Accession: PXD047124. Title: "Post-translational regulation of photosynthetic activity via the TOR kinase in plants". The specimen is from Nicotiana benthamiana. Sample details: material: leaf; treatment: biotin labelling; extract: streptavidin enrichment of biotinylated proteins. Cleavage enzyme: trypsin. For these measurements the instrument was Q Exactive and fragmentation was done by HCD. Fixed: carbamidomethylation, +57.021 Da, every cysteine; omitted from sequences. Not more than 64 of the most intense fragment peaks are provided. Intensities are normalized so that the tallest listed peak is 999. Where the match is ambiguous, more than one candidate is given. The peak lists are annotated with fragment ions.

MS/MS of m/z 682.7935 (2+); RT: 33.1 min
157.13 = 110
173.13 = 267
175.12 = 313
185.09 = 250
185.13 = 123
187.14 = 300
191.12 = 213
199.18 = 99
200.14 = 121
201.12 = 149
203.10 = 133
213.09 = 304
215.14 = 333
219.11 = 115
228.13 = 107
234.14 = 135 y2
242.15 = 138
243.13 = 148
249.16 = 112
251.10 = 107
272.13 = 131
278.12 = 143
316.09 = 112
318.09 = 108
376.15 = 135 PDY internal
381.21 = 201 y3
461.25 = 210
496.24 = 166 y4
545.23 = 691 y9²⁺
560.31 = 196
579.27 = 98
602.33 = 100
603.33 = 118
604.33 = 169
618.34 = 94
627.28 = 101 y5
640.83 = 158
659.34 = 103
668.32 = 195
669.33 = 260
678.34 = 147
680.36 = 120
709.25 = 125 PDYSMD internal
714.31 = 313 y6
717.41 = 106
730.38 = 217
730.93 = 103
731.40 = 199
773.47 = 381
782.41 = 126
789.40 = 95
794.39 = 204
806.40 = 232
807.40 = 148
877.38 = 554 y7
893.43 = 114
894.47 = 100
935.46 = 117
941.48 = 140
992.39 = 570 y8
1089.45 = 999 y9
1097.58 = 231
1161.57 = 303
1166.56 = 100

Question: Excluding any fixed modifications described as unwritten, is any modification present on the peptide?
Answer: The answer is no.

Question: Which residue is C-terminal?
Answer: K, that is, lysine.

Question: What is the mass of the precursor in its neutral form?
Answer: Subtract 1.00728 from the m/z and multiply the result by 2: 1363.572 Da.

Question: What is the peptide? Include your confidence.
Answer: GAFPDYSMDFSK
Match confidence: 99%

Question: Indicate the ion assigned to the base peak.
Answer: That peak, m/z 1089.45, is y9: the last 9 residues (PDYSMDFSK), charge 1+.

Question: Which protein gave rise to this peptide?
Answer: Uncharacterized protein LOC107776325 isoform X1 (LOC107776325, A0A1S3YI29, Nicotiana tabacum), residues 24 to 35.

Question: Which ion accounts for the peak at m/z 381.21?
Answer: mz=381.21; ion=y3; description=the last 3 residues (FSK), charge 1+

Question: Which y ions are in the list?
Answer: y2, y3, y4, y5, y6, y7, y8 and y9.